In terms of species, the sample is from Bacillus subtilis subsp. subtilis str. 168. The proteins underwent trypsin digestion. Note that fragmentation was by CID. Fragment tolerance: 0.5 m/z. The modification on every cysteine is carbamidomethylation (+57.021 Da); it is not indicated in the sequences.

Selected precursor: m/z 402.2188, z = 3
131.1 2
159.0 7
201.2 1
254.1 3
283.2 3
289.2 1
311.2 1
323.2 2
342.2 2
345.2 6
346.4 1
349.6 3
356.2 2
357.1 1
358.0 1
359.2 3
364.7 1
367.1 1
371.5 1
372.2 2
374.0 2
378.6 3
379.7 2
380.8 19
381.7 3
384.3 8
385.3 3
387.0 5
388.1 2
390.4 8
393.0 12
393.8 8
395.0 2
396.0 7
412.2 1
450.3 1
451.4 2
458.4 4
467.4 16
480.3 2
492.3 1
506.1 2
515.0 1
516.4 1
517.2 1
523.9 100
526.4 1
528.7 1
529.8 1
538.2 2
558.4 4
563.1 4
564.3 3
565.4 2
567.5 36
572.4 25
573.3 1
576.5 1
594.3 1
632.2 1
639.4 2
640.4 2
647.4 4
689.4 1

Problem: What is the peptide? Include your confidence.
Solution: ASLEDLTEAKK - confident

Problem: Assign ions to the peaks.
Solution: y(9)^2+ at 523.9 | y(10)^2+ at 567.5 | y(8)^2+ at 467.4 | b(2) at 159.0 | y(6)^2+ at 345.2 | b(3)-18 at 254.1 | a(2) at 131.1

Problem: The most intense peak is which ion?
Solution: The annotation at m/z 523.9 is y(9)^2+, which stands for the last 9 residues (LEDLTEAKK), charge 2+.

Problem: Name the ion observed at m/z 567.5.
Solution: The ion y(10)^2+ accounts for m/z 567.5: the last 10 residues (SLEDLTEAKK), charge 2+.

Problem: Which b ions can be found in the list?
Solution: b2.

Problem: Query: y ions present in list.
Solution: y6, y8, y9 and y10.